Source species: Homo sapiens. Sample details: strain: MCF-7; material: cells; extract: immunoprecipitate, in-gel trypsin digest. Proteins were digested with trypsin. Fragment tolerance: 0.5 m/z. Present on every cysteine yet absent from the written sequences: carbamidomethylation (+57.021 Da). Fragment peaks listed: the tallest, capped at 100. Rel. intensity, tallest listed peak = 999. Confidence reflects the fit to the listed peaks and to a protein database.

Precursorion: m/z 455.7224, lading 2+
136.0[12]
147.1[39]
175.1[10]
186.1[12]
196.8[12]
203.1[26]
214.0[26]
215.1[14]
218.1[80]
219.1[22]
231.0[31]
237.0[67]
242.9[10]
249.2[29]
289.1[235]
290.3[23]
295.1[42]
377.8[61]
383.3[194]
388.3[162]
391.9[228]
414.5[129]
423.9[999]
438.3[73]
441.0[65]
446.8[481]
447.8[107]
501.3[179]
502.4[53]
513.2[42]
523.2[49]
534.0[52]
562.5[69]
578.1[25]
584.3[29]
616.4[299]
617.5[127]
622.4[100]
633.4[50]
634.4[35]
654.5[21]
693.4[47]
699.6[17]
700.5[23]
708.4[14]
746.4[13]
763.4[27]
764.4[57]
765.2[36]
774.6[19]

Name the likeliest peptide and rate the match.
1. M[+15.9949]M[+15.9949]DIVAAK | 0.99

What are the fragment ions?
{"147.1": "y1", "218.1": "y2", "289.1": "y3", "295.1": "b2", "388.3": "y4", "446.8": "precursor-18^2", "501.3": "y5", "502.4": "y5 isotope", "523.2": "b4", "616.4": "y6", "617.5": "y6 isotope", "622.4": "b5", "693.4": "b6", "763.4": "y7", "764.4": "b7", "765.2": "b7 isotope"}

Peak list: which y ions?
y1, y2, y3, y4, y5, y6 and y7.

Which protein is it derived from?
Thyroid receptor-interacting protein 11 (TRIP11, Q15643), residues 1122 to 1129.